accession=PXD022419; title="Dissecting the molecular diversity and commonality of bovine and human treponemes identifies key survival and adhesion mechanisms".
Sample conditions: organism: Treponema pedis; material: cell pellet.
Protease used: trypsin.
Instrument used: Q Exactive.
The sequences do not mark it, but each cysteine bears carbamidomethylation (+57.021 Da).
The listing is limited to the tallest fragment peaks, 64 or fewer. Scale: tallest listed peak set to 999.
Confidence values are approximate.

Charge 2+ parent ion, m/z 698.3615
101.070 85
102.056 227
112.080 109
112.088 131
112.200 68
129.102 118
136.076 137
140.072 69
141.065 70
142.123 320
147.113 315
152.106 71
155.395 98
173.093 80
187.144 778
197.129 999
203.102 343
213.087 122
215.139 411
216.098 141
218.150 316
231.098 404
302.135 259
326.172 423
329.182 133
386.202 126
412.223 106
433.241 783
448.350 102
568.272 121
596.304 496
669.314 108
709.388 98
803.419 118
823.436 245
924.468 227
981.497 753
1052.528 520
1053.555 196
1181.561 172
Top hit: ITEAGTNLYSQAK
P(correct): 99%
Runners-up: none found
Formula: C60H98N16O22
Monoisotopic mass: 1394.7042 Da
Error: +3.1 ppm
Bond coverage: 10 of 12
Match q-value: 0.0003
Observed mass: 1394.708 Da
Annotated peaks: 197.129 b2-H2O, 433.241 y4, 187.144 a2, 981.497 y9, 1052.528 y10, 596.304 y5, 326.172 b3-H2O, 215.139 b2, 231.098 int. TE, 203.102 int. TE-CO, 218.150 y2, 147.113 y1, 302.135 int. TEA, 823.436 y7, 102.056 imm. E, 924.468 y8, 216.098 int. TN, 136.076 imm. Y, 329.182 y3-NH3, 386.202 int. GTNL, 213.087 int. TE-H2O, 129.102 y1-H2O, 669.314 b7-H2O, 412.223 y7^2, 709.388 y6, 101.070 imm. Q